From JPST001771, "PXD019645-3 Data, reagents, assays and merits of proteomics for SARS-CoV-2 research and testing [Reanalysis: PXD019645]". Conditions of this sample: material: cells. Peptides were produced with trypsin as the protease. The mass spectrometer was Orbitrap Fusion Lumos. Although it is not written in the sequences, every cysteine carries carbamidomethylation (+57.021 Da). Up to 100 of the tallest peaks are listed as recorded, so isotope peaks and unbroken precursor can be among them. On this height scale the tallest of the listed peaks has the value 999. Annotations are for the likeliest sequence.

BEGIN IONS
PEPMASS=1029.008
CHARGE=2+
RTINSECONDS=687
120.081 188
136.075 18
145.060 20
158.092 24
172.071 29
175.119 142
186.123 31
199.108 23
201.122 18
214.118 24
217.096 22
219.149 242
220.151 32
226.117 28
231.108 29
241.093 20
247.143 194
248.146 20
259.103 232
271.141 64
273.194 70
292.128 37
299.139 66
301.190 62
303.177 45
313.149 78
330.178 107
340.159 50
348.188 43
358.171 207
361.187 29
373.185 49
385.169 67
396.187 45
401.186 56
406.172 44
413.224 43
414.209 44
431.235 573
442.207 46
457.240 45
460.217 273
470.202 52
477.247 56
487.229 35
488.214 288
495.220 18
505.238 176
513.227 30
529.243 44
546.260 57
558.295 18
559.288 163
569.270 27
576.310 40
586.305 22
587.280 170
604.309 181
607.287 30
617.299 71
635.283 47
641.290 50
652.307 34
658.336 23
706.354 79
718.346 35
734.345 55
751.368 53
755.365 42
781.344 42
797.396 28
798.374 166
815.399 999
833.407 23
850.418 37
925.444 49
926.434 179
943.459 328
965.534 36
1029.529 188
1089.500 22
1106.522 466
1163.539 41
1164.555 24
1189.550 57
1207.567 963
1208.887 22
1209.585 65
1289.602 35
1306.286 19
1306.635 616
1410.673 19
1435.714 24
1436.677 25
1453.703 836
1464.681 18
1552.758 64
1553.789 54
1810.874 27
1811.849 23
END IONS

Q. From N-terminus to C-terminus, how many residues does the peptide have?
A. 18 residues in total.

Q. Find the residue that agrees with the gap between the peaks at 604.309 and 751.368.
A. The interval measures 147.059 and matches phenylalanine (F), residue mass 147.068.

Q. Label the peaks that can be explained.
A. 175.119 (y1+ +R) | 303.177 (y2+ +Q) | 431.235 (y3+ +Q) | 546.260 (y4+ +D) | 617.299 (y5+ +A) | 718.346 (y6+ +T) | 815.399 (y7+ +P) | 943.459 (y8+ +Q) | 1106.522 (y9+ +Y) | 1207.567 (y10+ +T) | 1306.635 (y11+ +V) | 1453.703 (y12+ +F) | 1552.758 (y13+ +V) | 1810.874 (y16+ +SGN) | 247.143 (b2+ +FV) | 505.238 (b5+ +SGN) | 604.309 (b6+ +V) | 751.368 (b7+ +F) | 158.092 (y1-NH3+) | 413.224 (y3-H2O+) | 414.209 (y3-NH3+) | 797.396 (y7-H2O+) | 798.374 (y7-NH3+) | 925.444 (y8-H2O+) | 926.434 (y8-NH3+) | 1089.500 (y9-NH3+) | 1189.550 (y10-H2O+) | 1289.602 (y11-NH3+) | 1436.677 (y12-NH3+) | 373.185 (b4-H2O+) | 487.229 (b5-H2O+) | 488.214 (b5-NH3+) | 587.280 (b6-NH3+) | 734.345 (b7-NH3+) | 219.149 (a2+) | 477.247 (a5+) | 576.310 (a6+) | 145.060 (internal SG) | 172.071 (internal GN) | 186.123 (internal NV-CO) | 199.108 (internal PT) | 201.122 (internal VT) | 214.118 (internal NV) | 226.117 (internal QP) | 241.093 (internal SGN-H2O) | 259.103 (internal SGN) | 271.141 (internal GNV) | 292.128 (internal YQ) | 330.178 (internal FVT-H2O) | 348.188 (internal FVT) | 358.171 (internal VSGN) | 361.187 (internal NVF) | 385.169 (internal PTAD) | 513.227 (internal PTADQ) | 641.290 (internal PTADQQ) | 120.081 (imm(F)) | 136.075 (imm(Y)) | 220.151 (a2+ isotope) | 248.146 (b2+ isotope)

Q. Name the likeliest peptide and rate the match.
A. FVSGNVFVTYQPTADQQR
ID confidence: high, 99%
Not ruled out: -